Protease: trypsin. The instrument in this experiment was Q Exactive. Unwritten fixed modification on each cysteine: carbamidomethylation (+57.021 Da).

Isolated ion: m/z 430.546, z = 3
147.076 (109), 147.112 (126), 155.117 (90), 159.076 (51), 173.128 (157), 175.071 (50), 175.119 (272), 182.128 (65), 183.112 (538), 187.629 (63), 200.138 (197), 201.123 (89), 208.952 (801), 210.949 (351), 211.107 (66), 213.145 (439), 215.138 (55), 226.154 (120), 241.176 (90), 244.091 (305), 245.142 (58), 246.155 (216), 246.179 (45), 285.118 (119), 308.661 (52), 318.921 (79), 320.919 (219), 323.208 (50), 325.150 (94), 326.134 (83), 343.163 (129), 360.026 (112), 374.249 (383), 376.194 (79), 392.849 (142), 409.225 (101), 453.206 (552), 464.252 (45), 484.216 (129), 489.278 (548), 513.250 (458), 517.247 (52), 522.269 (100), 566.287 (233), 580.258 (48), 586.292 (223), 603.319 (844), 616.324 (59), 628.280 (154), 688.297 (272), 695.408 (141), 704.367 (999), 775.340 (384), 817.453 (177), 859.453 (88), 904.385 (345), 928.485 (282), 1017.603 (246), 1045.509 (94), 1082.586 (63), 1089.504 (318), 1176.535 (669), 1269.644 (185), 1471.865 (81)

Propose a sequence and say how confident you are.
LSGKEFN(deam)HNSR
Confidence: almost certain

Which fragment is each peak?
175.119: y1
376.194: y3
513.250: y4
628.280: y5
775.340: y6
904.385: y7
1089.504: y9
1176.535: y10
392.849: y10³⁺
201.123: b2
580.258: y10-NH3²⁺
183.112: b2-H2O
173.128: a2